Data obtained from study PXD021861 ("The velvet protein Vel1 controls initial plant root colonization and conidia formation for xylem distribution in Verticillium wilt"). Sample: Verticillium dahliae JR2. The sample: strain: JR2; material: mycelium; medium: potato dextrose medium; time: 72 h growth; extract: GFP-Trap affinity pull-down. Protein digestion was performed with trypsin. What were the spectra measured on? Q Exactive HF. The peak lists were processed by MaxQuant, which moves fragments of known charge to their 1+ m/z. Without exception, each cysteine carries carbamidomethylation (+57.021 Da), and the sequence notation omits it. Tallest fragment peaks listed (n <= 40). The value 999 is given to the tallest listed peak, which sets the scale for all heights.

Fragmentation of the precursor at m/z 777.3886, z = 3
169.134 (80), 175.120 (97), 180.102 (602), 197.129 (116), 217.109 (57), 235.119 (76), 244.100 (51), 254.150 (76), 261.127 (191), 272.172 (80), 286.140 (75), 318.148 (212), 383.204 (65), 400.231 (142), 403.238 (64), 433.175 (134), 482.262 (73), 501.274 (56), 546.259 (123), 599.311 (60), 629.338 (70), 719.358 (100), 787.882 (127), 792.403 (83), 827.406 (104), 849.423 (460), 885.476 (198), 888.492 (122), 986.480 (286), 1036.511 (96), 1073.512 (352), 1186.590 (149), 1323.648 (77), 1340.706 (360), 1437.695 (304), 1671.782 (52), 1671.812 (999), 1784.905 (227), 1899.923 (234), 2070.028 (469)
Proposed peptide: LM(ox)GLDLPHGGHLSHGYQTPQR, very strong, 99%
Elemental formula: C101H156N32O30S | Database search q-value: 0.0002 | Stretches of unproven order: L1-M2, P19-Q20
Ions assigned: 175.120 [y(1)], 400.231 [y(3)], 501.274 [y(4)], 629.338 [y(5)], 792.403 [y(6)], 849.423 [y(7)], 986.480 [y(8)], 1073.512 [y(9)], 1186.590 [y(10)], 1323.648 [y(11)], 1437.695 [y(13)], 719.358 [y(13)²⁺], 787.882 [y(14)²⁺], 1671.812 [y(15)], 1784.905 [y(16)], 1899.923 [y(17)], 2070.028 [y(19)], 261.127 [b(2)], 318.148 [b(3)], 546.259 [b(5)], 383.204 [y(3)-NH3], 827.406 [y(15)-H2O²⁺], 197.129 [b(2)-CH4SO], 254.150 [b(3)-CH4SO], 482.262 [b(5)-CH4SO], 235.119 [internal PH], 286.140 [internal GLD], 433.175 [internal M(ox)GLD]